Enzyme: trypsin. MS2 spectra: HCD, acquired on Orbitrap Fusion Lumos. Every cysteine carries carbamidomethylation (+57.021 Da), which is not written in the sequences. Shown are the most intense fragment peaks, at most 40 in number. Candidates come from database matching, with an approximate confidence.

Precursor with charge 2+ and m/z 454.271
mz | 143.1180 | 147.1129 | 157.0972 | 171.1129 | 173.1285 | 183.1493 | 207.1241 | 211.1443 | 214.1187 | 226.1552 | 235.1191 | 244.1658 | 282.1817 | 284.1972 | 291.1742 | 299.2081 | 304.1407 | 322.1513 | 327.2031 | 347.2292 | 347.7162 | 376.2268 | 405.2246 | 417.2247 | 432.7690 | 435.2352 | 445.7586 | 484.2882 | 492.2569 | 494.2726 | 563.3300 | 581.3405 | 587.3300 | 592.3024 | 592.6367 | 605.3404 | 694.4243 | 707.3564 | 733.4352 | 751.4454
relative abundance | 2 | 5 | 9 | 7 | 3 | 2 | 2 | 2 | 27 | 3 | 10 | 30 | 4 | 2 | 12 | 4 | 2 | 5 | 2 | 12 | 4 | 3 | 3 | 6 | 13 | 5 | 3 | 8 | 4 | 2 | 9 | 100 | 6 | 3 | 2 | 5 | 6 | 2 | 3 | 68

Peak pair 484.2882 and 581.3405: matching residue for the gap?
Observed difference: 97.0523. Matching residue: proline (P). Residue mass: 97.0528.

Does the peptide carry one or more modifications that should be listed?
Yes. What should be reported: carbamylation on the N-terminus.

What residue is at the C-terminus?
K, lysine.

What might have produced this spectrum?
(carb)-IGLPHSIK
Reliability: strong, 85%

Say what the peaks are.
143.1180  int GL-CO
147.1129  y1
157.0972  b1
171.1129  int GL
183.1493  int LP-CO
207.1241  int PH-CO
211.1443  int LP
214.1187  b2
235.1191  int PH
291.1742  y5(2+)
299.2081  a3
304.1407  int PHS-H2O
322.1513  int PHS
327.2031  b3
347.2292  y3
347.7162  y6(2+)
376.2268  y7(2+)
405.2246  int GLPH
435.2352  int LPHS
445.7586  parent-NH3(2+)
484.2882  y4
563.3300  y5-H2O
581.3405  y5
694.4243  y6
733.4352  y7-H2O
751.4454  y7

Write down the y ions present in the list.
y1, y3, y4, y5, y6 and y7.

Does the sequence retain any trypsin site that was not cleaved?
No missed sites.

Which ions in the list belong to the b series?
b1, b2 and b3.